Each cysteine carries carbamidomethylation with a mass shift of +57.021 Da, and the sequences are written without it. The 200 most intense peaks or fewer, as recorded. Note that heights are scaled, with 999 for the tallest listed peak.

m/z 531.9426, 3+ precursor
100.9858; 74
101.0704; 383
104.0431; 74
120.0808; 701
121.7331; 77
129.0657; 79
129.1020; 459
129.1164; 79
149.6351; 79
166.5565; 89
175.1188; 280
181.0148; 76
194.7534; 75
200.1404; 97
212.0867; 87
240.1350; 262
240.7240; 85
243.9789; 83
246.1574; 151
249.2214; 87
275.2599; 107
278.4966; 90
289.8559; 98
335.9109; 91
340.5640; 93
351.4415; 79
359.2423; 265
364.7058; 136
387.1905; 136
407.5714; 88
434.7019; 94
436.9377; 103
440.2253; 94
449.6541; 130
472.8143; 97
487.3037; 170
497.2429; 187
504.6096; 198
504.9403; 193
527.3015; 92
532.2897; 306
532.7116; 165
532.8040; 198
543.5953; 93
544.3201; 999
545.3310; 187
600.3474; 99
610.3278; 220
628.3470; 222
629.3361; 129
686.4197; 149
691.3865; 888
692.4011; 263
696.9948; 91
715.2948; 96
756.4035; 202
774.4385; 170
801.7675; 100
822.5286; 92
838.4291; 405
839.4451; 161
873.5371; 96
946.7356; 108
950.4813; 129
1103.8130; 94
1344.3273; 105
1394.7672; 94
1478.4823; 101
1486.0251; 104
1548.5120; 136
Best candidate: EKEAGLQM[+15.9949]FGQLAR - fairly confident
Modifications: oxidation on M8 | Molecular formula: C68H112N20O22S | Monoisotopic mass: 1592.7981 Da | Mass error: +4.9 ppm | Cleavages seen: 8 of 13 | Source protein: Ubiquitin conjugation factor E4 A (UBE4A, Q14139) | Protein positions: 831-844 | Precursor neutral mass: 1592.806 Da
Peaks accounted for:
y1	175.1188
y2	246.1574
y3	359.2423
y4	487.3037
y5	544.3201
y6	691.3865
y7	838.4291
b3	387.1905
b7	756.4035
y5-NH3	527.3015
b2-H2O	240.1350
b4-H2O	440.2253
b5-H2O	497.2429
b6-H2O	610.3278
int AG	129.0657
immonium Q	101.0704
immonium F	120.0808

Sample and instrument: organism=Homo sapiens. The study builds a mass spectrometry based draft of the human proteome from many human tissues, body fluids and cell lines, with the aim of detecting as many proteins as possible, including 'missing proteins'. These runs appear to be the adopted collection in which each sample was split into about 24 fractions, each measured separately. The digesting enzyme was trypsin. The experiment used HCD for fragmentation.